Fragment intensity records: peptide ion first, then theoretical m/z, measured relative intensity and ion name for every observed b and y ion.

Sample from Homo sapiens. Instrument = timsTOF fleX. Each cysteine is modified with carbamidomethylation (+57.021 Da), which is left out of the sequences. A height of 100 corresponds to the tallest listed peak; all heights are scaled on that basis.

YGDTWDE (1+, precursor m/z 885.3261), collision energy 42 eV
550.214: 100 y4;
738.273: 88 b6;
437.167: 62 b4;
623.246: 53 b5;
336.119: 48 b3;
449.167: 33 y3;
722.263: 33 y6;
665.241: 26 y5

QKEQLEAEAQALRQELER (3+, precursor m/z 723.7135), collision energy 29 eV
571.817: 100 y9++;
607.336: 96 y10++;
386.203: 93 b3;
707.376: 81 y12++;
771.897: 77 y13++;
956.990: 62 y16++;
671.857: 62 y11++;
892.469: 47 y15++;
1213.665: 44 y10;
627.346: 37 b5;
828.439: 35 y14++;
1155.564: 25 b10

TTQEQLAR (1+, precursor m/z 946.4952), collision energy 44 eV
588.262: 100 b5;
616.341: 87 y5;
701.346: 80 b6;
460.204: 75 b4;
331.161: 15 b3

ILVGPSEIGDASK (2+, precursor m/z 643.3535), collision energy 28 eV
960.463: 100 y10;
477.230: 51 y5;
903.442: 39 y9;
383.265: 34 b4;
719.357: 33 y7;
1059.532: 33 y11;
227.175: 29 b2;
420.209: 26 y4;
590.314: 26 y6;
1172.616: 22 y12;
696.393: 22 b7;
809.477: 21 b8;
806.389: 4 y8

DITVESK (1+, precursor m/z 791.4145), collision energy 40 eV
363.187: 100 y3;
676.388: 72 y6;
563.304: 64 y5;
429.234: 56 b4;
558.277: 52 b5;
462.256: 49 y4;
645.309: 46 b6;
330.166: 36 b3

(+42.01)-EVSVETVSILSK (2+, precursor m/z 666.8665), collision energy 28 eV
347.229: 100 y3;
358.161: 59 b3;
1099.588: 45 b10;
986.504: 41 b9;
873.420: 37 b8

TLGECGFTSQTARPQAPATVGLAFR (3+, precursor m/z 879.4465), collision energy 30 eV
853.402: 100 b16++;
936.508: 99 y18++;
778.439: 92 y15++;
1038.553: 80 y20++;
885.984: 70 y17++;
1010.042: 67 y19++;
765.324: 61 b7;
692.396: 60 y13++;
1118.568: 54 y21++;
1253.547: 40 b12;
705.328: 37 b13++;
866.371: 31 b8;
1211.600: 29 y23++

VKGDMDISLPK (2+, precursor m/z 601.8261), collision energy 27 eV
557.366: 100 y5;
803.433: 89 y7;
244.166: 83 y2;
846.403: 77 b8;
646.286: 55 b6;
400.219: 49 b4;
975.482: 36 y9;
444.282: 34 y4;
959.487: 33 b9;
672.393: 22 y6

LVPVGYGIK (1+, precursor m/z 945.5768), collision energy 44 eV
317.218: 100 y3;
799.471: 93 b8;
733.424: 74 y7;
480.282: 60 y4;
629.366: 59 b6;
686.387: 46 b7;
537.303: 39 y5

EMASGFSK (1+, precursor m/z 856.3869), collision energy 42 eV
525.267: 100 y5;
710.281: 98 b7;
438.235: 93 y4;
727.344: 90 y7;
623.249: 81 b6;
381.213: 67 y3;
476.181: 47 b5;
596.304: 37 y6